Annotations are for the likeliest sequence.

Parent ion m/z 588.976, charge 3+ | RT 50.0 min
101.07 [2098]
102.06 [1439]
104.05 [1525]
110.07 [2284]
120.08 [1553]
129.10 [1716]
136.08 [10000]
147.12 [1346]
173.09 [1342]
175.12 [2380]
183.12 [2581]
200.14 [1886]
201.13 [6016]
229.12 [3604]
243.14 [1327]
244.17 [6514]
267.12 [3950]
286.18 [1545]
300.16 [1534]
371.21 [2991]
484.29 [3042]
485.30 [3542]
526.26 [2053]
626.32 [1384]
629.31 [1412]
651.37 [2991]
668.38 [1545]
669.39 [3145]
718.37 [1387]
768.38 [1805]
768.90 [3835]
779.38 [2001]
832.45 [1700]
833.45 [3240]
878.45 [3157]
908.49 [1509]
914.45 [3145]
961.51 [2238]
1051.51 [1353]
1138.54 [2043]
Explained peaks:
- y1, 175.12
- y5, 629.31
- y8, 914.45
- y9, 1051.51
- y9++, 526.26
- y10, 1138.54
- y11++, 626.32
- y13++, 718.37
- y14++, 768.90
- b2, 229.12
- b9, 908.49
- a2, 201.13
- int(TA), 173.09
- int(TAL), 286.18
- Imm-E, 102.06
- Imm-H, 110.07
- Imm-F, 120.08
- Imm-Y, 136.08
ID: VETALLSHGIDSYGFR
Estimated confidence: almost certain
Molecular formula: C79H121N21O25
Calculated mass: 1763.8842 Da
Explained intensity: 46%
Backbone bonds with an ion: 9 of 15
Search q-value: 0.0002
Species: Brochothrix thermosphacta
Order not shown by the fragments: V1-E2, A4-L5, I10-D11, S12-F15

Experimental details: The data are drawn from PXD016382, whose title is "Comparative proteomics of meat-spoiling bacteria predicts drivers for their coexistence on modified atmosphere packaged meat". Recorded for this sample: material: bacterial cells; medium: meat simulation medium; time: exponential growth phase. Protease used: trypsin. Instrument: Q Exactive HF-X, HCD.